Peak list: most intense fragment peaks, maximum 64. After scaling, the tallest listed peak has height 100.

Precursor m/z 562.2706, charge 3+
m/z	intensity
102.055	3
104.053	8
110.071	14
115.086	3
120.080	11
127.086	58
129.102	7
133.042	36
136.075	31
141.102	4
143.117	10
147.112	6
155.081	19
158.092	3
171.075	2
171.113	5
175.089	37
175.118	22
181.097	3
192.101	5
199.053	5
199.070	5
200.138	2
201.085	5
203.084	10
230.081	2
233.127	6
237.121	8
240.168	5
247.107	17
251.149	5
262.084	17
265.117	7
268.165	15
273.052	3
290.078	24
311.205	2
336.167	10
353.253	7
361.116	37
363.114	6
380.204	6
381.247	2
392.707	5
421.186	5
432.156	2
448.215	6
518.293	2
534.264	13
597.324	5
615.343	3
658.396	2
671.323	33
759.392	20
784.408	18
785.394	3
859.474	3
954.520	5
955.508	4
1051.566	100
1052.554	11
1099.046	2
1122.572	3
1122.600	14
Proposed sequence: AMC[Carbamidomethyl]EAAPGIIHLMDR
ID confidence: near certain
PTMs: carbamidomethylation on C3 | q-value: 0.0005 | Measured neutral mass: 1683.790 Da | Residues the ladder does not order: A1-M2, G8-I9, M13-D14
Peak labels:
102.055	3	imm(E)
104.053	8	imm(M)
110.071	14	imm(H)
115.086	3	?
120.080	11	?
127.086	58	int(PG-CO)
129.102	7	?
133.042	36	imm(C(cam))
136.075	31	?
141.102	4	?
143.117	10	int(GI-CO)
147.112	6	?
155.081	19	int(PG)
158.092	3	y(1)-NH3
171.075	2	?
171.113	5	int(GI)
175.089	37	a(2)
175.118	22	y(1)
181.097	3	?
192.101	5	?
199.053	5	?
199.070	5	?
200.138	2	?
201.085	5	int(EA)
203.084	10	b(2)
230.081	2	?
233.127	6	?
237.121	8	?
240.168	5	?
247.107	17	?
251.149	5	int(IH)
262.084	17	int(C[Carbamidomethyl]E-CO)
265.117	7	?
268.165	15	int(PGI)
273.052	3	?
290.078	24	int(C[Carbamidomethyl]E)
311.205	2	?
336.167	10	y(5)++
353.253	7	?
361.116	37	int(C[Carbamidomethyl]EA)
363.114	6	b(3)
380.204	6	?
381.247	2	int(PGII)
392.707	5	y(6)++
421.186	5	y(3)
432.156	2	?
448.215	6	?
518.293	2	?
534.264	13	y(4)
597.324	5	y(11)++
615.343	3	?
658.396	2	?
671.323	33	y(5)
759.392	20	?
784.408	18	y(6)
785.394	3	?
859.474	3	?
954.520	5	y(8)
955.508	4	?
1051.566	100	y(9)
1052.554	11	?
1099.046	2	?
1122.572	3	?
1122.600	14	y(10)

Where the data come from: Enzymatic digestion was performed using trypsin. Source instrument: Q Exactive. Peaks come from MaxQuant's processed lists, in which most multiply charged fragments are given as 1+.